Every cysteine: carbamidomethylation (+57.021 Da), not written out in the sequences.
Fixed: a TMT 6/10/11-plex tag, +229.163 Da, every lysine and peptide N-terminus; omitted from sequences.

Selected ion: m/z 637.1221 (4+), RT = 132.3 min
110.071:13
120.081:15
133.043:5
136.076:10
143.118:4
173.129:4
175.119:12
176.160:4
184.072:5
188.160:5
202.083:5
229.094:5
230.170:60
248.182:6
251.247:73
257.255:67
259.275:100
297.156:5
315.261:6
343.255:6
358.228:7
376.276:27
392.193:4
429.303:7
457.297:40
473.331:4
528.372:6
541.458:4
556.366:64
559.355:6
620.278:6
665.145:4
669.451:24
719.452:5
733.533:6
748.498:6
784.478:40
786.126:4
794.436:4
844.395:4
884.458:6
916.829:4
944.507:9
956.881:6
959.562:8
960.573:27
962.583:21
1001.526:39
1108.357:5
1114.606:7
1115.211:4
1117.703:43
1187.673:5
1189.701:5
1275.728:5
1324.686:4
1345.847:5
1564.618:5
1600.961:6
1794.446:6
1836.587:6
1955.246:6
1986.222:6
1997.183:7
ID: GAVVIDCGINSIPDATKK - high
Monoisotopic mass: 2544.4554 Da
Share of listed intensity explained: 42%
Cleavages seen: 11 of 17
Protein: C-1-tetrahydrofolate synthase, cytoplasmic (MGAL_10B025990, A0A8B6GBK5)
Species: Mytilus galloprovincialis
Stretches of unproven order: G1-A2, N10-I12, P13-T16
Matched peaks: immonium C(cam) (133.043), tag ion (230.170), b2+ (358.228), y1+ (376.276), a3+ (429.303), b3+ (457.297), a4+ (528.372), b4+ (556.366), y6++ (559.355), b5+ (669.451), y2+ (733.533), b6+ (784.478), b7+ (944.507), b8+ (1001.526), b9+ (1114.606), y6+ (1117.703)

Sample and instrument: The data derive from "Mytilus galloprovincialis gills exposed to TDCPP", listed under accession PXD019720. Species: Mytilus galloprovincialis. Recorded for this sample: run type: fraction series; material: gills; mixed conditions: control, solvent control (acetone) and TDCPP 10 µg/L at 7 and 28 days; extract: high pH reversed-phase peptide fraction; fraction: fraction 6. The peptides result from digestion with trypsin. Mass spectrometer used: LTQ Orbitrap Elite.